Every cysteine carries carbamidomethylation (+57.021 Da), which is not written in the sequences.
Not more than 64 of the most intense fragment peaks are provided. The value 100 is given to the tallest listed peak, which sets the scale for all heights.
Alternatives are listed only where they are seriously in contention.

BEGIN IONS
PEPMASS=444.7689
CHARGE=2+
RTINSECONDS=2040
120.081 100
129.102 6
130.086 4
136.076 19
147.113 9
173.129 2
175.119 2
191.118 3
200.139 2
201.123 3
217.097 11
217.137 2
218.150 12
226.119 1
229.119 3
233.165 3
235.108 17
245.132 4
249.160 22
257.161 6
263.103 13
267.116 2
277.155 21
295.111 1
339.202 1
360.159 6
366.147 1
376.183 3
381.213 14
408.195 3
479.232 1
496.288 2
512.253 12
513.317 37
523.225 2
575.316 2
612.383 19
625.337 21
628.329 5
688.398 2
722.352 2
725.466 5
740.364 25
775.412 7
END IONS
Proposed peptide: YLVPQLR
Match confidence: 0.95
Modifications: none
Precursor mass error: +0.4 ppm
Share of listed intensity explained: 31%
Bonds covered: 4 of 6
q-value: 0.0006
Neutral mass: 887.523 Da
Ions assigned: 136.076 [immonium Y], 175.119 [y1], 249.160 [a2], 257.161 [y4(2+)], 277.155 [b2], 339.202 [int. PQL], 496.288 [y4-NH3], 513.317 [y4], 612.383 [y5], 725.466 [y6]

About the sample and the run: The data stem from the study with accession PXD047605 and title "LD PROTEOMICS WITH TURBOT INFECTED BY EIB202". Sample source (organism): Scophthalmus maximus. Conditions of this sample: material: liver lipid droplets; time: 48 hours post-injection; treatment: PBS injection (control). The proteins were cleaved with trypsin. Instrument: Q Exactive HF (fragmentation by HCD).